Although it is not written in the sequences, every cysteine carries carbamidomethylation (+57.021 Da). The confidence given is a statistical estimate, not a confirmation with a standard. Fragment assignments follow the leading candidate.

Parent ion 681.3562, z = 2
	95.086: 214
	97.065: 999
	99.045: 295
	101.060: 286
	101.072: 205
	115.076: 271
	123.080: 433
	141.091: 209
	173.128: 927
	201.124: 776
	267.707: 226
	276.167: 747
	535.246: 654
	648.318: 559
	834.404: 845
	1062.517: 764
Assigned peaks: [(276.167, "y2"), (535.246, "y5"), (648.318, "y6"), (834.404, "y7"), (1062.517, "y9"), (201.124, "b2"), (173.128, "a2")]
Proposed sequence: SLVDLWLSGDTR (near certain)
Calculated mass: 1360.6987 Da; Bond coverage: 6 of 11; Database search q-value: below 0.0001; Precursor neutral mass: 1360.698 Da

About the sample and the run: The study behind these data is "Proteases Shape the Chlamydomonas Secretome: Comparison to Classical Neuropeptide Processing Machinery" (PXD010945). Source organism: Chlamydomonas reinhardtii. Recorded for this sample: material: soluble secretome of mating gametes; extract: SDS-PAGE gel slice, tryptic digest. Proteins were digested with trypsin. Recorded on Orbitrap Fusion.